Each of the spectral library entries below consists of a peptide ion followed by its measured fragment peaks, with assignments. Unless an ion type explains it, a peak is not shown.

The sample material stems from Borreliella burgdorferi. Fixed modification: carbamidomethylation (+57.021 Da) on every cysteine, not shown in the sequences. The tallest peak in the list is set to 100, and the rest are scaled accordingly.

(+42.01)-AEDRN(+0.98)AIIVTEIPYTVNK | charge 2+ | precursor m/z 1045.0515
    129.102 / 26 y1-H2O
    130.086 / 9 y1-NH3
    136.075 / 9 immonium Y
    147.112 / 17 y1
    233.128 / 9 PY-CO internal
    244.129 / 14 y2-NH3
    261.123 / 14 PY internal
    261.155 / 45 y2
    344.161 / 28 PYT-H2O internal
    360.224 / 16 y3
    362.171 / 26 PYT internal
    461.239 / 8 PYTV internal
    461.273 / 23 y4
    513.273 / 9 b9(2+)
    554.792 / 17 b10-H2O(2+)
    563.797 / 7 b10(2+)
    575.283 / 7 PYTVN internal
    619.312 / 6 b11-H2O(2+)
    624.335 / 5 y5
    683.274 / 8 b6-NH3
    700.302 / 5 b6
    703.379 / 7 y6-H2O
    704.365 / 12 y6-NH3
    721.389 / 84 y6
    796.360 / 7 b7-NH3
    813.387 / 31 b7
    834.474 / 10 y7
    909.449 / 4 b8-NH3
    926.471 / 37 b8
    997.545 / 6 a9
    1008.512 / 7 b9-NH3
    1025.539 / 26 b9
    1036.045 / 6 prec-H2O(2+)
    1036.540 / 13 prec-NH3(2+)
    1037.039 / 26 prec-NH3(2+) isotope
    1064.559 / 13 y9
    1108.573 / 6 b10-H2O
    1126.589 / 10 b10
    1163.632 / 7 y10
    1227.635 / 10 a11
    1238.604 / 28 b11-NH3
    1255.629 / 100 b11
    1276.713 / 6 y11
    1340.718 / 27 a12
    1351.686 / 26 b12-NH3
    1368.713 / 85 b12
    1600.835 / 7 a14
    1611.793 / 6 b14-NH3
    1628.830 / 11 b14
    1701.876 / 4 a15
    1712.869 / 7 b15-NH3
    1729.870 / 6 b15
    1730.882 / 8 b15 isotope
    1800.949 / 8 a16
    1828.951 / 8 b16
Probability correct: 99%

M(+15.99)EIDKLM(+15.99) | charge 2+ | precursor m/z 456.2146
    84.044 / 28 immonium E-H2O
    84.081 / 71 immonium K-NH3
    86.096 / 100 immonium L/I
    102.055 / 17 immonium E
    166.053 / 53 y1
    213.087 / 13 b2-CH4SO
    215.139 / 14 y2-CH4SO
    249.091 / 45 a2
    259.075 / 14 b2-H2O
    277.085 / 18 b2
    279.138 / 41 y2
    326.171 / 9 b3-CH4SO
    343.235 / 5 y3-CH4SO
    357.214 / 31 IDK internal
    390.170 / 13 b3
    407.233 / 24 y3
    424.216 / 56 prec-CH4SO(2+)
    447.702 / 8 prec-NH3(2+)
    458.262 / 9 y4-CH4SO
    470.298 / 22 IDKL internal
    504.251 / 7 y4-H2O
    522.260 / 81 y4
    569.295 / 6 b5-CH4SO
    571.346 / 6 y5-CH4SO
    635.344 / 43 y5
    682.378 / 10 b6-CH4SO
    746.375 / 16 b6
    764.387 / 8 y6
Probability correct: 99%

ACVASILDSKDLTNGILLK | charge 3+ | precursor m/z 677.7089
    129.102 / 30 y1-H2O
    130.086 / 9 y1-NH3
    133.043 / 5 immonium C(cam)
    143.118 / 5 VA-CO internal
    147.113 / 25 y1
    159.076 / 3 AS internal
    171.113 / 10 VA internal
    173.128 / 15 SI-CO internal
    199.180 / 7 IL-CO internal
    201.123 / 13 SI internal
    204.080 / 31 a2
    216.134 / 5 SK internal
    227.175 / 5 IL internal
    229.118 / 5 LD internal
    232.075 / 100 b2
    232.111 / 23 CV-CO internal
    240.134 / 34 VAS-H2O internal
    242.186 / 4 y2-H2O
    254.150 / 18 ASI-H2O internal
    258.145 / 12 VAS internal
    260.106 / 9 CV internal
    260.197 / 25 y2
    272.160 / 10 ASI internal
    284.197 / 3 GIL internal
    331.144 / 28 b3
    342.203 / 4 ILD internal
    371.229 / 5 y7-NH3(2+)
    373.281 / 20 y3
    385.245 / 6 ASIL internal
    402.181 / 4 b4
    429.235 / 4 SILD internal
    543.387 / 9 y5
    557.845 / 3 y10(2+)
    601.362 / 12 y11(2+)
    657.430 / 9 y6
    658.875 / 8 y12(2+)
    715.417 / 18 y13(2+)
    758.477 / 21 y7
    771.959 / 7 y14(2+)
    772.461 / 9 y14(2+) isotope
    815.475 / 22 y15(2+)
    841.988 / 5 y16-H2O(2+)
    842.488 / 7 y16-NH3(2+)
    850.994 / 37 y16(2+)
    871.562 / 16 y8
    900.528 / 21 y17(2+)
    901.029 / 29 y17(2+) isotope
    968.577 / 4 y9-H2O
    986.589 / 41 y9
    1114.683 / 14 y10
    1201.715 / 30 y11
    1298.728 / 5 y12-H2O
    1299.722 / 5 y12-NH3
    1316.740 / 39 y12
    1429.824 / 25 y13
Probability correct: 99%